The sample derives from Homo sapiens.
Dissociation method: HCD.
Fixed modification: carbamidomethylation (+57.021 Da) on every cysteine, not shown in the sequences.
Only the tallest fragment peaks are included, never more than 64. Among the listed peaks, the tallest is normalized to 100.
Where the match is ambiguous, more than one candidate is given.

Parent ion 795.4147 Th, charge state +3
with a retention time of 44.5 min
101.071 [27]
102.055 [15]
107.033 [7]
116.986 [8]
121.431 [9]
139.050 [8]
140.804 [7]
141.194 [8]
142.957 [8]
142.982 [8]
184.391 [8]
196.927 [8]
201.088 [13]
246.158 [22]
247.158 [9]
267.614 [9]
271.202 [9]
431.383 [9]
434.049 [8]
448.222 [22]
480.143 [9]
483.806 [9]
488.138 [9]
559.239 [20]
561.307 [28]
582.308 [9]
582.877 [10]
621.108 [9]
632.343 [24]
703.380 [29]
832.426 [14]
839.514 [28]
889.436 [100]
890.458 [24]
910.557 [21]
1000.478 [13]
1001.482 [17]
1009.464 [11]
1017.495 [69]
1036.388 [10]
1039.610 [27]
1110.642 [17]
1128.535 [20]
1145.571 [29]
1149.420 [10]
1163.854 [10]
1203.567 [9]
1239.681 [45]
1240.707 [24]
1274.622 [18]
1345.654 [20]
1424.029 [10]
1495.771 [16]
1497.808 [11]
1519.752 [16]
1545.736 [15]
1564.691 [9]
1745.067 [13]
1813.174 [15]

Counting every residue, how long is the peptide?
Its length is 23 residues.

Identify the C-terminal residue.
Residue: arginine (R).

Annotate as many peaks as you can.
101.071 is Imm-Q; 102.055 is Imm-E; 201.088 is EA internal; 246.158 is y_2; 448.222 is y_4; 561.307 is y_5; 632.343 is y_6; 703.380 is y_7; 832.426 is y_8; 839.514 is b_8; 889.436 is y_9; 910.557 is b_9; 1000.478 is y_10-17; 1017.495 is y_10; 1039.610 is b_10; 1110.642 is b_11; 1128.535 is y_11-17; 1145.571 is y_11; 1239.681 is b_12; 1274.622 is y_12; 1345.654 is y_13; 1545.736 is y_15

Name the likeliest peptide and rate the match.
RAKLEAAVAEAEQQGEAALSDAR
Conf.: confident